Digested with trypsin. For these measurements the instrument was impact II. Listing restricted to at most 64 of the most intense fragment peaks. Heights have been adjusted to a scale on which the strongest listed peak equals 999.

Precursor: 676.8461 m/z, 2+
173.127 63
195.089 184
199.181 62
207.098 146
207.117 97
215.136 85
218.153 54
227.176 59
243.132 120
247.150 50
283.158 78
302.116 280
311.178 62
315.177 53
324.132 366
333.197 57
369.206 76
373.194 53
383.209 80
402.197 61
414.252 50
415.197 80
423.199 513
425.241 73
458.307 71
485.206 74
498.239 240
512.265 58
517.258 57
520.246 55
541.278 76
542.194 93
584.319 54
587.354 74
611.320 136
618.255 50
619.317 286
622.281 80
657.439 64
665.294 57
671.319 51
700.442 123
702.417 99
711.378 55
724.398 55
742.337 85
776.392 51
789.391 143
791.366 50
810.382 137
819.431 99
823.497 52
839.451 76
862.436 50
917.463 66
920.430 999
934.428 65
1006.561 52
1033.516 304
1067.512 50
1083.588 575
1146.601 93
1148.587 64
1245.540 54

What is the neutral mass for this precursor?
1351.678 Da; that is (m/z − 1.00728) times 2.

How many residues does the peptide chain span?
Peptide length = 12 residues.

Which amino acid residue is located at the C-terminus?
Serine (S).

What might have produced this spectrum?
GHEVPVWDILTS - confident, 99%

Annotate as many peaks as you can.
207.098 y2, 195.089 b2, 324.132 b3, 423.199 b4, 520.246 b5, 619.317 b6, 920.430 b8, 1033.516 b9, 517.258 b9++, 1146.601 b10, 383.209 internal-PVW, 415.197 internal-WDI, 425.241 internal-EVPV, 498.239 internal-PVWD, 611.320 internal-PVWDI

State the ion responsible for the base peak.
m/z 920.430: b8, the first 8 residues (GHEVPVWD), charge 1+.

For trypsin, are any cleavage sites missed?
None.

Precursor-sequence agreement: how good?
A theoretical m/z of 676.8459 puts the error at +0.3 ppm.

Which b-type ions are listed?
b2, b3, b4, b5, b6, b8, b9 and b10.